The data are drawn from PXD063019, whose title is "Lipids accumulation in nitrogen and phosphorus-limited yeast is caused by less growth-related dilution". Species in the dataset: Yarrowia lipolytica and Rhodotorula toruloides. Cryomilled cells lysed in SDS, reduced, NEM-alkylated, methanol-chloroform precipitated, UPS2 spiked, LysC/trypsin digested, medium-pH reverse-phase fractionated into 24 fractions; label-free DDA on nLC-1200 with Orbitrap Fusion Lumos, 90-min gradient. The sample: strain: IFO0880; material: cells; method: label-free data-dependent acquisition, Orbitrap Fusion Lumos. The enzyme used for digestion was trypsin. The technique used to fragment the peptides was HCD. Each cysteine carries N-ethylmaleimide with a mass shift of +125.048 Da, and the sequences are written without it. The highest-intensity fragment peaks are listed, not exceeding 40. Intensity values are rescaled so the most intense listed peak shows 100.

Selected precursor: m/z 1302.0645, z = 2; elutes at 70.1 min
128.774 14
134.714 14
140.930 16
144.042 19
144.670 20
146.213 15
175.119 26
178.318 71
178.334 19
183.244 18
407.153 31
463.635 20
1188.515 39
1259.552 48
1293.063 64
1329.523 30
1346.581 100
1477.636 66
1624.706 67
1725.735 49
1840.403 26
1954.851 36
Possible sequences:
- YNEELTQTFMSANQCTGFHTR	0.90
Elemental formula: C111H163N31O38S2; Precursor error: -2.8 ppm; Matched intensity: 65%; Bonds covered: 9 of 20; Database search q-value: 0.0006; Precursor neutral mass: 2602.114 Da
Assignments:
mz,ion
175.119,y1
1188.515,y9
1259.552,y10
1346.581,y11
1477.636,y12
1624.706,y13
1725.735,y14
1954.851,y16
407.153,b3
1293.063,precursor-H2O^2